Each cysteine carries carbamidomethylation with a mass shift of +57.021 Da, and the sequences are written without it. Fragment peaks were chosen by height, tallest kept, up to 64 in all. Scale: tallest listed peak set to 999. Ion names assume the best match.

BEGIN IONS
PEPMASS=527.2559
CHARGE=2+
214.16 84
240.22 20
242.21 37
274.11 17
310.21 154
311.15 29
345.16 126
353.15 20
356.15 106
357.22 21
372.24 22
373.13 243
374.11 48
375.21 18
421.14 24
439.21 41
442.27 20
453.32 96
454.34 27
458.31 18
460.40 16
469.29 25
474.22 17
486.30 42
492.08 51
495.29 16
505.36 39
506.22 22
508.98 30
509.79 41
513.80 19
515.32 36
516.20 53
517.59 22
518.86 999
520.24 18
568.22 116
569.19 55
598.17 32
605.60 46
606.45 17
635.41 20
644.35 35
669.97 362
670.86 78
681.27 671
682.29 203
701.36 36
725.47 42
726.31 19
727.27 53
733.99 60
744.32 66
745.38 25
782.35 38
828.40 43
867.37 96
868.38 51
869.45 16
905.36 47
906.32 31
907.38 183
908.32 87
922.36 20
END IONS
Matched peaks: 681.27 (y5) | 373.13 (b2) | 682.29 (y5+i) | 907.38 (b6) | 310.21 (y2) | 345.16 (a2) | 568.22 (y4) | 356.15 (b2-17) | 867.37 (y6) | 908.32 (b6+i) | 744.32 (b5) | 569.19 (y4+i) | 868.38 (y6+i) | 374.11 (b2+i) | 486.30 (b3) | 439.21 (y3) | 745.38 (b5+i) | 421.14 (y3-18) | 357.22 (b2-17+i)
Peptide call: WWIEEYK
ID confidence: 0.99
Modified residues: none
Monoisotopic mass: 1052.4967 Da
Mass error: +0.5 ppm
Share of listed intensity explained: 46%
Backbone bonds with an ion: 6 of 6
From protein: 1,4-alpha-glucan branching enzyme (KP509_17G017100, A0A8T2SVY4)
Protein positions: 474-480
Organism: Ceratopteris richardii

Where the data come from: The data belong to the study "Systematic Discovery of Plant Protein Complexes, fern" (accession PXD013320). Sample source (organism): Ceratopteris richardii. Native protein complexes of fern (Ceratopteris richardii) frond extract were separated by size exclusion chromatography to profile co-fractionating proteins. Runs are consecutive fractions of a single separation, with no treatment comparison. The sample: run type: fraction series; material: frond extract; extract: native extract, size exclusion chromatography. The digest was prepared with trypsin. Run on Orbitrap Fusion. The fragment scans are low resolution (about ±0.5 m/z).